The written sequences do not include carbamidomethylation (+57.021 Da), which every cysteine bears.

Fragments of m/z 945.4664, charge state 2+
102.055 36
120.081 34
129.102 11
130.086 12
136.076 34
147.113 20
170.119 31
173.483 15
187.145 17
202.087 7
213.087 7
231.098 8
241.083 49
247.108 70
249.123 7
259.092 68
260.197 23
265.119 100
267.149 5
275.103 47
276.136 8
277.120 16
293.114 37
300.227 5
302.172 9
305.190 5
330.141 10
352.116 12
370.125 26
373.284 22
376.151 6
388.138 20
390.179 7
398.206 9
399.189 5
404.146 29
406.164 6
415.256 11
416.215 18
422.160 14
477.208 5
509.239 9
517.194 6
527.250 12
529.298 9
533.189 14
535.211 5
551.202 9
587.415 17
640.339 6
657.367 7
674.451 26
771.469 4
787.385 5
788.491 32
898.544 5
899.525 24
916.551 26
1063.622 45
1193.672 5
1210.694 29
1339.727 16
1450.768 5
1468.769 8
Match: EYEEEFFQNSK(+86.04)LLK [very likely]
Modified residues: hydroxyisobutyrylation on K11
Chemical formula: C87H128N18O29
Monoisotopic mass: 1888.9095 Da
Precursor error: +4.6 ppm
Intensity explained: 80%
Bonds covered: 12 of 13
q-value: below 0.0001
Observed mass: 1888.918 Da
Order not shown by the fragments: E1-Y2
Assignments: a2 265.119, internal EE 259.092, internal EE-H2O 241.083, b2-H2O 275.103, y8 1063.622, b2 293.114, a1 102.055, imm Y 136.076, imm F 120.081, y6 788.491, b3-H2O 404.146, y9 1210.694, internal EEE-H2O 370.125, y5 674.451, y7 916.551, y7-NH3 899.525, y2 260.197, y3 373.284, y1 147.113, internal EEE 388.138, internal NSK(+86.04) 416.215, y4 587.415, internal EF 277.120, y10 1339.727, b4-H2O 533.189, b3 422.160, y1-NH3 130.086, internal SK(+86.04)L 415.256, y1-H2O 129.102, internal QNS 330.141, internal NSK(+86.04)L 529.298, internal SK(+86.04) 302.172, internal NSK(+86.04)-H2O 398.206, b4 551.202, y11 1468.769, internal EE-CO 231.098, internal FQ 276.136, internal FQN 390.179, internal EF-CO 249.123, internal EEF 406.164, y7-H2O 898.544, y11-H2O 1450.768, internal FQNS 477.208, y9-NH3 1193.672, y6-NH3 771.469

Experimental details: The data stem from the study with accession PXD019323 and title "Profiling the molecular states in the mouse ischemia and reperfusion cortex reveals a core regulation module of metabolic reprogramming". The sample analysed here came from Mus musculus. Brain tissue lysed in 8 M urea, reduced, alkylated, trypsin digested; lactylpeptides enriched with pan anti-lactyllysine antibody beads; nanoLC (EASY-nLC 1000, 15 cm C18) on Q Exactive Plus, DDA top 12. Digestion enzyme: trypsin. Run on Q Exactive Plus, fragmented with HCD.